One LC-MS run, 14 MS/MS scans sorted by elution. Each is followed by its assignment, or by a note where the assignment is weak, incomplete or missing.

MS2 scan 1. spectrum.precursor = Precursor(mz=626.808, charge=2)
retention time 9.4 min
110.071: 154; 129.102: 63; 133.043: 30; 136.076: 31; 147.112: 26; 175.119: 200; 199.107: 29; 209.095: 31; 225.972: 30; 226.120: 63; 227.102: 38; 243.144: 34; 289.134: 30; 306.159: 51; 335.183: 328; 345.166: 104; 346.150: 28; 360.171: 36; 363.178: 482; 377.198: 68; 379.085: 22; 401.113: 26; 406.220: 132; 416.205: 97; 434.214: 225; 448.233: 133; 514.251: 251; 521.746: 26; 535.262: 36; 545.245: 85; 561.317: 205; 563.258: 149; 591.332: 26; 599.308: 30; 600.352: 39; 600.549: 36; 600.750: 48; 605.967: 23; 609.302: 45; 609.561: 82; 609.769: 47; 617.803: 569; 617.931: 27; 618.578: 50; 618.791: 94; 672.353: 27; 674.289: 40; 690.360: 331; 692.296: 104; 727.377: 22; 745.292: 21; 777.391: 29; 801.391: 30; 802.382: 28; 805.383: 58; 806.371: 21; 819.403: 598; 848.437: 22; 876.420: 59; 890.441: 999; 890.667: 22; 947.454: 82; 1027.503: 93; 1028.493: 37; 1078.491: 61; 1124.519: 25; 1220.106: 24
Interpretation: KN[-17.0265]HAEELAAMR
Conf.: 75%
Observed mass: 1251.601 Da
Ions assigned: y_8 = 890.44 | y_7 = 819.40 | precursor-H2O++ = 617.80 | b_3 = 363.18 | y_6 = 690.36 | a_3 = 335.18 | y_9++ = 514.25 | b_4 = 434.21 | y_5 = 561.32 | y_1 = 175.12 | imm H = 110.07 | b_5 = 563.26 | y_4 = 448.23 | a_4 = 406.22 | b_3-H2O = 345.17 | b_6 = 692.30 | b_4-H2O = 416.21 | y_9 = 1027.50 | b_5-H2O = 545.25 | b_9 = 947.45 | y_3 = 377.20 | b_2 = 226.12 | b_10 = 1078.49 | b_8 = 876.42 | b_7 = 805.38 | y_2 = 306.16 | b_6-H2O = 674.29 | y_3-NH3 = 360.17 | a_5 = 535.26 | b_2-NH3 = 209.10 | y_7-H2O = 801.39 | y_2-NH3 = 289.13 | a_7 = 777.39 | y_7-NH3 = 802.38 | b_3-NH3 = 346.15 | y_6-H2O = 672.35 | y_10 = 1124.52

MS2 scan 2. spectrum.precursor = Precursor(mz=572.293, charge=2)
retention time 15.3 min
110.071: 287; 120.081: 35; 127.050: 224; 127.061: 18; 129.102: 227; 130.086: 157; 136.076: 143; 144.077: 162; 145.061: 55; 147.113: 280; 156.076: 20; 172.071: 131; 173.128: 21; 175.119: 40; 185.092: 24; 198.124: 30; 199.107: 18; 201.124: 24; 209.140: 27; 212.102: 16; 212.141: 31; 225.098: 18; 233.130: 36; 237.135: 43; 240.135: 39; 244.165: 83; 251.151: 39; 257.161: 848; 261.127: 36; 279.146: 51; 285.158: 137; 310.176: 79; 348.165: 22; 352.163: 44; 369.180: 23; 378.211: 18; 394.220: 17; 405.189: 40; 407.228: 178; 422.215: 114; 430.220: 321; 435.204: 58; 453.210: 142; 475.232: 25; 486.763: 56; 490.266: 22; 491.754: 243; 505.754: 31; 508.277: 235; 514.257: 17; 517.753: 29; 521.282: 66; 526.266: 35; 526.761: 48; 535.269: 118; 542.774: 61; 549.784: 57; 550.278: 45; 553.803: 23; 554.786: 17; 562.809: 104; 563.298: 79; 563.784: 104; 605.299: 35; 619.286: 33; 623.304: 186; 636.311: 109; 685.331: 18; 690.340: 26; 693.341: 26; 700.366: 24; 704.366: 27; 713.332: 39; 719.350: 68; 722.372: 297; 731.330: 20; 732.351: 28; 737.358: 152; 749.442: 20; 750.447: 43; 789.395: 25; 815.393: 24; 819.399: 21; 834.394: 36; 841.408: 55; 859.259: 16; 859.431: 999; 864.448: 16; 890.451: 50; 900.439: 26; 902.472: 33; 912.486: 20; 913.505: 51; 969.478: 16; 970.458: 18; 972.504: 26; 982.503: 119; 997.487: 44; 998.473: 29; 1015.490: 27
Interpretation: [+57.0215]-NIHVDTPYK
Conf.: 90%
Observed mass: 1142.571 Da
Ions assigned: y_7 = 859.43 | a_2 = 257.16 | y_7++ = 430.22 | y_6 = 722.37 | imm H = 110.07 | y_1 = 147.11 | y_4 = 508.28 | y_1-H2O = 129.10 | y_5 = 623.30 | y_3 = 407.23 | a_1 = 144.08 | y_1-NH3 = 130.09 | b_6 = 737.36 | imm Y = 136.08 | int(HVDT) = 453.21 | b_2 = 285.16 | b_1 = 172.07 | b_3 = 422.22 | b_5 = 636.31 | precursor-NH3++ = 563.78 | y_2 = 310.18 | b_6-H2O = 719.35 | b_4 = 521.28 | y_8++ = 486.76 | int(HVD) = 352.16 | int(HV) = 237.14 | b_3-NH3 = 405.19 | int(IH) = 251.15 | y_5-H2O = 605.30 | b_5-NH3 = 619.29 | int(HV-CO) = 209.14 | y_6-H2O = 704.37 | b_6++ = 369.18 | y_4-H2O = 490.27 | int(TP) = 199.11 | a_3 = 394.22

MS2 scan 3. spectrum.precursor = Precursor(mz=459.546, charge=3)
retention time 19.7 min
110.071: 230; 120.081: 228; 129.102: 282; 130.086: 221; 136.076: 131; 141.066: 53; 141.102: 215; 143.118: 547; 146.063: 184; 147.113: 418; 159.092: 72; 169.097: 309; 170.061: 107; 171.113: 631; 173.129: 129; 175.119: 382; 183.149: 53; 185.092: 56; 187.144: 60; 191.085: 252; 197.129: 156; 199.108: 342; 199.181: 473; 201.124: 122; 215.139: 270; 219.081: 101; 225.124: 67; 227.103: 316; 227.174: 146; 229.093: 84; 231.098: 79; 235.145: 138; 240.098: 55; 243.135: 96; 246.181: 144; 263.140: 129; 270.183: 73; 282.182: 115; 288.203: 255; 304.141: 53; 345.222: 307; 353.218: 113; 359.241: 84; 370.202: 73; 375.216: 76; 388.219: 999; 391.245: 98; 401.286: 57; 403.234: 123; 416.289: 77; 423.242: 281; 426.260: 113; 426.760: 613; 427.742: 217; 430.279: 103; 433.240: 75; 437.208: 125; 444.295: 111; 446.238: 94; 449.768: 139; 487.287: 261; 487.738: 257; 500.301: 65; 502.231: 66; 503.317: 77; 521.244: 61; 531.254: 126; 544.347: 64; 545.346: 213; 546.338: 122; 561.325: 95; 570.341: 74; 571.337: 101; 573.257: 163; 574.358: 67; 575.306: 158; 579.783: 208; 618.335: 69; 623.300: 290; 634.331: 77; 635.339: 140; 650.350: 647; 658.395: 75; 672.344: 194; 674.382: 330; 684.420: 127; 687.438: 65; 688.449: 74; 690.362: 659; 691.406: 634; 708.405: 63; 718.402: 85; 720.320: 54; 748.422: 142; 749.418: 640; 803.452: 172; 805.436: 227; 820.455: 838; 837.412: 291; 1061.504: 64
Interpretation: MSPSHFDASELR
Conf.: 95%
Observed mass: 1375.616 Da; Peptide ends: one end was not made by the enzyme
Ions assigned: y_1 = 175.12 | y_7 = 837.41 | y_11++ = 623.30 | y_8++ = 487.74 | y_2 = 288.20 | a_2 = 191.09 | imm H = 110.07 | imm F = 120.08 | y_10++ = 579.78 | y_9++ = 531.25 | b_2 = 219.08 | y_9 = 1061.50

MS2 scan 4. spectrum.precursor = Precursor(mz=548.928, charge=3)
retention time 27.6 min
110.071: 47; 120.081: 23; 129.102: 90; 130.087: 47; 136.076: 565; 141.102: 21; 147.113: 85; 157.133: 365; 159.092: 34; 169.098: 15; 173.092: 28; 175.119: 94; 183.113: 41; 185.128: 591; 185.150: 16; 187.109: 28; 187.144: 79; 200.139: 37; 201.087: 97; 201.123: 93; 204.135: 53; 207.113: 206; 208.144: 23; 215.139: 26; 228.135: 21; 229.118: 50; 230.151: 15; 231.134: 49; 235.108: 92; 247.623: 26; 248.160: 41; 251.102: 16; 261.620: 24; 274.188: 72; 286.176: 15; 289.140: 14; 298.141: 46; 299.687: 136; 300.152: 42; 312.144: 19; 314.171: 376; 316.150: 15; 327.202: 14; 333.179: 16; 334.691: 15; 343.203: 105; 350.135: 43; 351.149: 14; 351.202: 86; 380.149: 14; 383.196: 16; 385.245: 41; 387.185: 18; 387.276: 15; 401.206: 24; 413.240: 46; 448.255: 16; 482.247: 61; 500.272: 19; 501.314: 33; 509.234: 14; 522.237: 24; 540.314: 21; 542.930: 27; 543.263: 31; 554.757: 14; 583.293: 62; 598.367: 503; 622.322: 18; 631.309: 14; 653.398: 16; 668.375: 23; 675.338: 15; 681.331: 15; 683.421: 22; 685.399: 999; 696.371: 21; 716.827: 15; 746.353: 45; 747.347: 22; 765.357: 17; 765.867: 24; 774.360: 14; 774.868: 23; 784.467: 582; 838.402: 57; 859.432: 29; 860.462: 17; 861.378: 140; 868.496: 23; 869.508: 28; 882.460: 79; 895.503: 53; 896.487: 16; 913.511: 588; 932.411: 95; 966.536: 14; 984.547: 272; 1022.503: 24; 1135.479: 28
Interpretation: PGETHTYYWYVTK
Conf.: 85%
Observed mass: 1643.762 Da
Ions assigned: imm Y = 136.08 | y_1-H2O = 129.10 | y_1 = 147.11 | y_2-NH3 = 231.13 | y_1-NH3 = 130.09 | imm H = 110.07 | y_2 = 248.16 | imm W = 159.09 | precursor-NH3+++ = 543.26 | y_6 = 859.43 | b_9 = 1135.48 | precursor-H2O+++ = 542.93 | b_5 = 522.24 | y_7 = 1022.50 | b_5++ = 261.62 | y_12++ M+1 = 774.87 | y_5 = 696.37 | b_6++ = 312.14 | y_12-H2O++ = 765.36 | y_2-H2O = 230.15 | y_10++ = 681.33 | y_12++ = 774.36

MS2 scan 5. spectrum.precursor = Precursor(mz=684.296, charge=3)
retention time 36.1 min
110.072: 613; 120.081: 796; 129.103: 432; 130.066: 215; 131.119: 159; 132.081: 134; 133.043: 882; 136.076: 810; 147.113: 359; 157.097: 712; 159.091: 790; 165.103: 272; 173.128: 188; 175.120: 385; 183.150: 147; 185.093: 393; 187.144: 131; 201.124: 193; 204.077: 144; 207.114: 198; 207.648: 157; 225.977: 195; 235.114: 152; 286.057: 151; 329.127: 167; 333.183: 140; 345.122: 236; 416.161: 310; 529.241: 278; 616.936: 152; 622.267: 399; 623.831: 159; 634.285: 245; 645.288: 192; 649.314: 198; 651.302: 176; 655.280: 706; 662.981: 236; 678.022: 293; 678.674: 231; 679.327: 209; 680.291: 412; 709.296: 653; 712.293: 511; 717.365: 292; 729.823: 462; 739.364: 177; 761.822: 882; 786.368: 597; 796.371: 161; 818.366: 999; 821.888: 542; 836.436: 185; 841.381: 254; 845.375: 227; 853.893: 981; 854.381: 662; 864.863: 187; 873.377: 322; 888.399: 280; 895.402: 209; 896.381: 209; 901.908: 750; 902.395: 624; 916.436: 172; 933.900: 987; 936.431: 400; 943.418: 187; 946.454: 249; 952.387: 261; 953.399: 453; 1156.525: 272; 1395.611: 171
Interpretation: no reliable match
Observed mass: 2049.866 Da

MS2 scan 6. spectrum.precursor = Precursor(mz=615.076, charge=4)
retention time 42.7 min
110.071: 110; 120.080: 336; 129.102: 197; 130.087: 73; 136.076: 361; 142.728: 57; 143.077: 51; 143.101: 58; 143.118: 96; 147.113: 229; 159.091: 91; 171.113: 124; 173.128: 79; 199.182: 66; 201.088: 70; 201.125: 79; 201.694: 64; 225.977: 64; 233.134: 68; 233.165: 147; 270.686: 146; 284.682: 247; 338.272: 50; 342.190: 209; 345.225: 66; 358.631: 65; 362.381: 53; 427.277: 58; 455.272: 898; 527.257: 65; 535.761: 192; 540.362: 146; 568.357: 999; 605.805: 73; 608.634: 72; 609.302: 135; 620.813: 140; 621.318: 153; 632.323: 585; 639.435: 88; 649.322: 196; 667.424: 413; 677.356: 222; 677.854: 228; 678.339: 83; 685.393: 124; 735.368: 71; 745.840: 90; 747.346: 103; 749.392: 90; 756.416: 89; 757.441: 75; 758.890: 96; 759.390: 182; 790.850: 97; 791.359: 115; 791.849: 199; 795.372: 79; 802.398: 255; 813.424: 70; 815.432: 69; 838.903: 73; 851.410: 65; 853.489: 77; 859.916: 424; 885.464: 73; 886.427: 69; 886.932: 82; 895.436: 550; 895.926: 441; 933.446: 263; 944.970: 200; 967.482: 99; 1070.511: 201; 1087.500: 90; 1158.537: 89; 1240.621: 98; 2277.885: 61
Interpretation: RGQLIVADSYLGLHSVDPTTGEK at M+1
Conf.: 99%
Observed mass: 2456.275 Da (M+1 peak)
Ions assigned: b_5 = 568.36 | b_4 = 455.27 | y_6 = 632.32 | y_17++ = 895.44 | y_16++ = 859.92 | b_6 = 667.42 | imm Y = 136.08 | y_9 = 933.45 | y_15++ = 802.40 | b_5++ = 284.68 | y_1 = 147.11 | y_13++ M+1 = 677.85 | y_13++ = 677.36 | b_3 = 342.19 | y_10 = 1070.51 | y_18++ = 944.97 | y_1-H2O = 129.10 | y_10++ = 535.76 | y_14++ M+1 = 759.39 | y_12++ M+1 = 621.32 | a_5 = 540.36 | y_12++ = 620.81 | int(VA) = 171.11 | imm H = 110.07 | y_7 = 747.35 | y_12 = 1240.62 | y_14++ = 758.89 | int(VA-CO) = 143.12 | a_6 = 639.44 | y_17-NH3++ = 886.93 | b_8 = 853.49 | y_1-NH3 = 130.09 | y_17-H2O++ = 886.43 | y_16-NH3++ = 851.41 | a_4 = 427.28

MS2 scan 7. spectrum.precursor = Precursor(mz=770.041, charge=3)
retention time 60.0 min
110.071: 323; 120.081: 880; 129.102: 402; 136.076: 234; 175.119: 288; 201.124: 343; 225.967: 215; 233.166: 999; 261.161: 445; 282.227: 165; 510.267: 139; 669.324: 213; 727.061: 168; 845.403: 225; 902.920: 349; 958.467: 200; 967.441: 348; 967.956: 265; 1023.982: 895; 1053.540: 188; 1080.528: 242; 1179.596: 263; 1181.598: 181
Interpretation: FILEDGANHMVDSNEISFIR at M+1
Conf.: 90%
Species: Scophthalmus maximus; Observed mass: 2307.101 Da (M+1 peak)
Ions assigned: a_2 = 233.17 | y_18++ = 1023.98 | imm F = 120.08 | b_2 = 261.16 | y_16++ = 902.92 | y_17++ = 967.44 | int(IS) = 201.12 | imm H = 110.07 | y_1 = 175.12 | y_10 = 1179.60 | y_9 = 1080.53 | y_15++ = 845.40

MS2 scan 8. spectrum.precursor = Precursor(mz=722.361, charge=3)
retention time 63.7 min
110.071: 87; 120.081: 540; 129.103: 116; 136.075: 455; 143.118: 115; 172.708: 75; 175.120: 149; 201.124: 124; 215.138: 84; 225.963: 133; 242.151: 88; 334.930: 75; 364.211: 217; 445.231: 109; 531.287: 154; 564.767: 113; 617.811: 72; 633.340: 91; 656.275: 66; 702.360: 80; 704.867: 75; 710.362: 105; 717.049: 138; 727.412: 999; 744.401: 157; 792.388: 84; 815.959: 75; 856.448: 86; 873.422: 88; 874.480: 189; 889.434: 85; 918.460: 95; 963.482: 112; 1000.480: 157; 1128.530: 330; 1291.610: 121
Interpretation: VTVN[+0.9840]GHDYLQYFPVLQDR
Conf.: 80%
Observed mass: 2164.061 Da
Ions assigned: y_6 = 727.41 | imm F = 120.08 | imm Y = 136.08 | b_10 = 1128.53 | y_6++ = 364.21 | y_7 = 874.48 | b_9 = 1000.48 | y_4 = 531.29 | y_1 = 175.12 | b_2 = 201.12 | b_11 = 1291.61 | b_10++ = 564.77 | int(LQ) = 242.15 | imm H = 110.07

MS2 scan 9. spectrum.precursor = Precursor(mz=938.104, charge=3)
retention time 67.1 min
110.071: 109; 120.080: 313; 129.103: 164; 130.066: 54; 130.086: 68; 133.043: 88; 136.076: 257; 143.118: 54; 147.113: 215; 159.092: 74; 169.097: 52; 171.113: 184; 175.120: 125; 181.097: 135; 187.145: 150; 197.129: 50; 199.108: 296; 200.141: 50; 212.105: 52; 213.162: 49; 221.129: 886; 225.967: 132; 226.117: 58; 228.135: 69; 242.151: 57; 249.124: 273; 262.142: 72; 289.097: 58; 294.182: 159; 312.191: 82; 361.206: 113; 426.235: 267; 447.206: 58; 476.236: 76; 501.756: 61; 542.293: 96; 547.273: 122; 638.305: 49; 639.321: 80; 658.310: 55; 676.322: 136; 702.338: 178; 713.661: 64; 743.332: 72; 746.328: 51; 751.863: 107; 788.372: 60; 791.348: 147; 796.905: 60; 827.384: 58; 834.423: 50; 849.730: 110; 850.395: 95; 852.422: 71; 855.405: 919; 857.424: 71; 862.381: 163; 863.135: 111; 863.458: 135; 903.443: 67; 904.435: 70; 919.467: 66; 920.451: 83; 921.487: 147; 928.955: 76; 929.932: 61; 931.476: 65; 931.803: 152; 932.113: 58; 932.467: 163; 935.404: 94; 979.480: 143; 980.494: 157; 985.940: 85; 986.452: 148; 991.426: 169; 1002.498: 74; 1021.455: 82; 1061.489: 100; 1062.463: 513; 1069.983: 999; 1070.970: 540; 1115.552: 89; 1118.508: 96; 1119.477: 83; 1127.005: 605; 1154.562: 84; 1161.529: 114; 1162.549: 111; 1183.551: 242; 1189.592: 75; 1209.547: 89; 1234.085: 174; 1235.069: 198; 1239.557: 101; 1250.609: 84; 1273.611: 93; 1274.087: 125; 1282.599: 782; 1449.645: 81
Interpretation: TFPTINPATGEVIC[+57.0215]QVAEADEADVDK with a sodium ion in place of a proton (+21.982 Da); the site is not settled
Conf.: 90%
Observed mass: 2811.290 Da
Ions assigned: y_20++ = 1069.98 | y_24+++ = 855.41 | a_2 = 221.13 | y_24++ = 1282.60 | y_21++ = 1127.01 | y_10 = 1062.46 | imm F = 120.08 | int(PT) = 199.11 | b_2 = 249.12 | int(PTIN) = 426.24 | y_22++ = 1183.55 | y_1 = 147.11 | int(VA) = 171.11 | y_23++ = 1234.09 | y_9 = 991.43 | y_1-H2O = 129.10 | y_8 = 862.38 | int(PTI-H2O) = 294.18 | y_7 = 791.35 | y_6 = 676.32 | int(PT-H2O) = 181.10 | y_24-NH3++ = 1274.09 | y_5 = 547.27 | y_11 = 1161.53 | y_3 = 361.21 | b_5-H2O = 542.29 | y_17++ = 935.40 | imm C(cam) = 133.04 | y_18++ = 985.94 | b_12 = 1250.61 | int(PTI) = 312.19 | y_19++ = 1021.46 | y_4 = 476.24 | y_2 = 262.14 | int(IN) = 228.14 | y_1-NH3 = 130.09 | precursor-H2O+++ = 932.11 | int(C[+57.0215]Q) = 289.10 | y_6-H2O = 658.31 | int(VA-CO) = 143.12 | int(NP) = 212.11 | int(PA) = 169.10 | int(IN-CO) = 200.14 | int(VI) = 213.16

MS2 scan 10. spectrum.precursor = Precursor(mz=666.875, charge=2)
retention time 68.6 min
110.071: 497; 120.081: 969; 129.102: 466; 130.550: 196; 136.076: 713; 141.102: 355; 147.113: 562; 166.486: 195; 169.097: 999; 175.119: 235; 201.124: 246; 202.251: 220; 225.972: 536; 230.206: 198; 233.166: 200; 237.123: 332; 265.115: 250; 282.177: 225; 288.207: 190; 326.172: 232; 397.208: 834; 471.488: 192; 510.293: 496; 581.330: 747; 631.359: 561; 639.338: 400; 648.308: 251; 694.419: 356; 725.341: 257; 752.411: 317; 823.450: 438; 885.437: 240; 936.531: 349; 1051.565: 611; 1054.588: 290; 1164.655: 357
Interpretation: PAIAEVLLESYK
Conf.: 40%
Also possible: PIAAEVLLESYK 30%
Observed mass: 1331.735 Da
Ions assigned under the best match: b_2 = 169.10 | y_3 = 397.21 | b_6 = 581.33 | imm Y = 136.08 | y_9 = 1051.57 | y_1 = 147.11 | y_1-H2O = 129.10 | y_5 = 639.34 | y_10 = 1164.66 | b_7 = 694.42 | a_2 = 141.10 | b_9 = 936.53 | y_6 = 752.41 | b_3 = 282.18

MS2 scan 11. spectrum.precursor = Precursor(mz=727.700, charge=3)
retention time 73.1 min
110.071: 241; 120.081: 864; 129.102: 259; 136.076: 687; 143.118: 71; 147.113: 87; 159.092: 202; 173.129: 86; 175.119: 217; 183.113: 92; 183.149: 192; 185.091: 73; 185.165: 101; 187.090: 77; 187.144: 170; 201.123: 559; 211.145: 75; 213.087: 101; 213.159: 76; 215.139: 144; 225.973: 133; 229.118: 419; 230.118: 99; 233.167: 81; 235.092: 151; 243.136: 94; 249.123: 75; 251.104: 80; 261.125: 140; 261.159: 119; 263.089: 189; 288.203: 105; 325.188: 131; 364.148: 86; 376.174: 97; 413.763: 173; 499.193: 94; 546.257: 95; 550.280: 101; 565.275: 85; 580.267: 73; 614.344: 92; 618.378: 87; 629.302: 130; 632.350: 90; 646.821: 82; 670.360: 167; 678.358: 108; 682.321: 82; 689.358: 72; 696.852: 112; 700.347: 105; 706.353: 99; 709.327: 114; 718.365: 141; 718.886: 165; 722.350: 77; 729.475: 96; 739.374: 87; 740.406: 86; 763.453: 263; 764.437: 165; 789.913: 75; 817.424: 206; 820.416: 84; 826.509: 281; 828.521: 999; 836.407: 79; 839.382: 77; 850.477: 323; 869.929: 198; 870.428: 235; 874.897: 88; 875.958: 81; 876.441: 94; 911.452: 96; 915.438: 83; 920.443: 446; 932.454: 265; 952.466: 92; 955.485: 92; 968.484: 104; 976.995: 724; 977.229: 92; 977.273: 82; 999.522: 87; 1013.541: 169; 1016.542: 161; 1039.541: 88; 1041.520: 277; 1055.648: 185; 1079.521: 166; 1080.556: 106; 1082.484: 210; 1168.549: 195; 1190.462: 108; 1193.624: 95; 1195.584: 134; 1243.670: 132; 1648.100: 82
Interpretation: VEITC[+57.0215]TIVTEYSGGTFLLR with a sodium ion in place of a proton (+21.982 Da) (unlocalised)
Conf.: 90%
Observed mass: 2180.078 Da
Ions assigned: imm F = 120.08 | y_17++ = 977.00 | imm Y = 136.08 | a_2 = 201.12 | y_16++ = 920.44 | b_2 = 229.12 | y_8 = 850.48 | y_18++ = 1041.52 | y_7 = 763.45 | y_15++ M+1 = 870.43 | y_1 = 175.12 | b_7 = 817.42 | y_15++ = 869.93 | b_10 = 1168.55 | y_9 = 1013.54 | y_2 = 288.20 | y_17-NH3++ = 968.48 | y_16-H2O++ = 911.45 | b_9-H2O = 999.52 | y_13++ = 739.37 | y_14++ = 789.91

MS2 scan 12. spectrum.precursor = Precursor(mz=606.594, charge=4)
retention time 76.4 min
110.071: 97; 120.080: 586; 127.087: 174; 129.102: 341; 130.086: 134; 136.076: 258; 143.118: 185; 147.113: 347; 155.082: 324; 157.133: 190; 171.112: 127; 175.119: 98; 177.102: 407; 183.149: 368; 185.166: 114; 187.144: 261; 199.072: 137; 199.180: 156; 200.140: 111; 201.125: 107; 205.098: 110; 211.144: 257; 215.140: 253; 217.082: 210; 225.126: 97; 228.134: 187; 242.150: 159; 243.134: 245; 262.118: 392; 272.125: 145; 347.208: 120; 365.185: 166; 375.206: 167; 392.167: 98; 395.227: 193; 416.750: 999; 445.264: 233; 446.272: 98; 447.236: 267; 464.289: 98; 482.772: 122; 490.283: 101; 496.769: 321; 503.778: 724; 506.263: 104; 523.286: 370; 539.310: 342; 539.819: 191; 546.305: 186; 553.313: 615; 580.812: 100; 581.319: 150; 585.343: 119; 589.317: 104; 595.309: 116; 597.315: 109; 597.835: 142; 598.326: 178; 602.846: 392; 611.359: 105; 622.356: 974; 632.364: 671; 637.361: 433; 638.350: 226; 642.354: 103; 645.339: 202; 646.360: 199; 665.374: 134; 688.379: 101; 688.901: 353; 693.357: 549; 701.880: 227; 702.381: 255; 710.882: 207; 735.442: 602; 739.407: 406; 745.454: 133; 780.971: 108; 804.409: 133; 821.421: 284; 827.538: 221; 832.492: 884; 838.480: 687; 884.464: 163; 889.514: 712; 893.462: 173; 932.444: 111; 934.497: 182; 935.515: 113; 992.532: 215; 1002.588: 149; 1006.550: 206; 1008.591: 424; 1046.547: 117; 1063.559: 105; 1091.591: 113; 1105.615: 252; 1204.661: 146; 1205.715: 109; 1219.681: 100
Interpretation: IPFIHVGNQVVSELGPIVQFTK at M+1
Conf.: 99%
Observed mass: 2422.347 Da (M+1 peak)
Ions assigned: y_7++ = 416.75 | y_5 = 622.36 | y_7 = 832.49 | b_9++ = 503.78 | y_8 = 889.51 | b_10++ = 553.31 | y_6 = 735.44 | imm F = 120.08 | b_12-H2O++ = 637.36 | b_11++ = 602.85 | y_4 = 523.29 | a_2 = 183.15 | y_1 = 147.11 | y_1-H2O = 129.10 | int(GP) = 155.08 | b_2 = 211.14 | b_13-H2O++ M+1 = 702.38 | int(EL-CO) = 215.14 | b_10 = 1105.62 | int(EL) = 243.13 | y_8++ = 445.26 | b_13-H2O++ = 701.88 | int(SE) = 217.08 | b_13++ = 710.88 | b_9 = 1006.55 | b_12++ = 646.36 | y_3 = 395.23 | int(QV) = 228.13 | int(LG-CO) = 143.12 | int(GP-CO) = 127.09 | y_9 = 1002.59 | int(SE-H2O) = 199.07 | y_1-NH3 = 130.09 | int(LG) = 171.11 | int(PIVQF) = 585.34 | int(QV-CO) = 200.14 | y_4-NH3 = 506.26 | imm H = 110.07

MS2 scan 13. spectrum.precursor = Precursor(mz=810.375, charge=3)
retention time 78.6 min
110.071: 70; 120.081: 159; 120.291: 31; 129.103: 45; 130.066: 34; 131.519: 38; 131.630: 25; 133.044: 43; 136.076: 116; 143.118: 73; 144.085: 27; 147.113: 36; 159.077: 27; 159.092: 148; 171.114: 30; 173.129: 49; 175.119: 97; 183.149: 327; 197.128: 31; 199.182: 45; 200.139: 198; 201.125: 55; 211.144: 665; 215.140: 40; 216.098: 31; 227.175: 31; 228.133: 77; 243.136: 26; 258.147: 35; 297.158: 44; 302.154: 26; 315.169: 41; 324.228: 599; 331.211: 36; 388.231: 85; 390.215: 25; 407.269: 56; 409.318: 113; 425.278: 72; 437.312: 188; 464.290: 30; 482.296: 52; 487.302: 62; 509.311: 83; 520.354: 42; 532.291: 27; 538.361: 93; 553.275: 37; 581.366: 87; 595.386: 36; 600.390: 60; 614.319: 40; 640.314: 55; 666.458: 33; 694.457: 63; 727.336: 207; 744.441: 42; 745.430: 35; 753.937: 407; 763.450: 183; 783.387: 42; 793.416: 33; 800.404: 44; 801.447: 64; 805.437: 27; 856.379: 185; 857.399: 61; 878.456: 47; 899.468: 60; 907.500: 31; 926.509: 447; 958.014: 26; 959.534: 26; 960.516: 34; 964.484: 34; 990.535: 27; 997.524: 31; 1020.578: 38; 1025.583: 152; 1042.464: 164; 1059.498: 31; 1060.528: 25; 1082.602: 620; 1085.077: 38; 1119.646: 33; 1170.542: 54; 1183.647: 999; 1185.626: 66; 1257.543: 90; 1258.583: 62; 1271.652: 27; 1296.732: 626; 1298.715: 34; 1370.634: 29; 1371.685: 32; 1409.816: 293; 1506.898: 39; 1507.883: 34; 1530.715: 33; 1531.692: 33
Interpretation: [+57.0215]-GISLADWVC[+57.0215]LSQWESSYNTR
Conf.: 75%
Observed mass: 2428.103 Da
Ions assigned: y_6 = 727.34 | a_2 = 200.14 | y_7 = 856.38 | y_8 = 1042.46 | imm W = 159.09 | imm Y = 136.08 | y_1 = 175.12 | y_10 = 1257.54 | b_2 = 228.13 | b_8 = 899.47 | y_5 = 640.31 | b_3-H2O = 297.16 | b_7 = 800.40 | imm C(cam) = 133.04 | b_3 = 315.17 | b_6 = 614.32 | y_4 = 553.28 | b_9 = 1059.50 | y_11 = 1370.63 | y_3 = 390.22

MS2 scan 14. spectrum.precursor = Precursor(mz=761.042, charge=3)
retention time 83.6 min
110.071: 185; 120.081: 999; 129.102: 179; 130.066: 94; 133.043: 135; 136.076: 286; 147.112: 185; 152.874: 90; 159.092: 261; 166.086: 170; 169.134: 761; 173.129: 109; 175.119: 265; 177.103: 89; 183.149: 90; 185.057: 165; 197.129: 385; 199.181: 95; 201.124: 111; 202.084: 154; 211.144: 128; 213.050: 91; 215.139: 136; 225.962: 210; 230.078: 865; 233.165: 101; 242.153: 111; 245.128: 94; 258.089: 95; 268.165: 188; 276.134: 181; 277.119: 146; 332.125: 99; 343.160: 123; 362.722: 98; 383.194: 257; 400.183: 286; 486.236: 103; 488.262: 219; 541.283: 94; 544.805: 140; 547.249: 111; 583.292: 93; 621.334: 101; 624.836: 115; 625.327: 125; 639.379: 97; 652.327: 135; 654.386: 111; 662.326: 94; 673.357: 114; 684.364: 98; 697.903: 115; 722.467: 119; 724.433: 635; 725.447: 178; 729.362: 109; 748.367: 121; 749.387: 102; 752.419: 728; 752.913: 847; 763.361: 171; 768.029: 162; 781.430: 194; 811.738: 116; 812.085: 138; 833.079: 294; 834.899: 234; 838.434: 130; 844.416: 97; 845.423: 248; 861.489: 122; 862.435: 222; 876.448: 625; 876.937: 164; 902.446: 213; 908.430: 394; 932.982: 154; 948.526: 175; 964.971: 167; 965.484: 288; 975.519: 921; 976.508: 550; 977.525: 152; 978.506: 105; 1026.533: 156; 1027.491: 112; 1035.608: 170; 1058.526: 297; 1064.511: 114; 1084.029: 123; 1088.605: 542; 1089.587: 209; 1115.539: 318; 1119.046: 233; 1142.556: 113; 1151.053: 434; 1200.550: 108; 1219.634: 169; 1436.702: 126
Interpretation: LPPPGDDALVLMC[+57.0215]GPPPM[+15.9949]IQF
Conf.: 90%
Observed mass: 2280.104 Da; Peptide ends: one end was not made by the enzyme
Ions assigned: imm F = 120.08 | b_10 = 975.52 | b_9 = 876.45 | b_11 = 1088.61 | y_7 = 845.42 | y_8 = 902.45 | y_7-CH4SO = 781.43 | y_2-H2O = 276.13 | b_8 = 763.36 | y_1 = 166.09 | b_12 = 1219.63 | y_2-NH3 = 277.12 | imm C(cam) = 133.04 | b_2 = 211.14 | b_14 = 1436.70 | y_6 = 748.37 | int(PM[+15.9949]IQ) = 486.24 | int(PPM[+15.9949]IQ) = 583.29 | a_2 = 183.15

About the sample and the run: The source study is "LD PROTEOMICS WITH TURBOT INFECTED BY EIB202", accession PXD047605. The sample analysed here came from Scophthalmus maximus. Recorded for this sample: material: liver lipid droplets; time: 48 hours post-injection; treatment: PBS injection (control). Proteolysis: trypsin. Spectra from Q Exactive HF, fragmentation method HCD.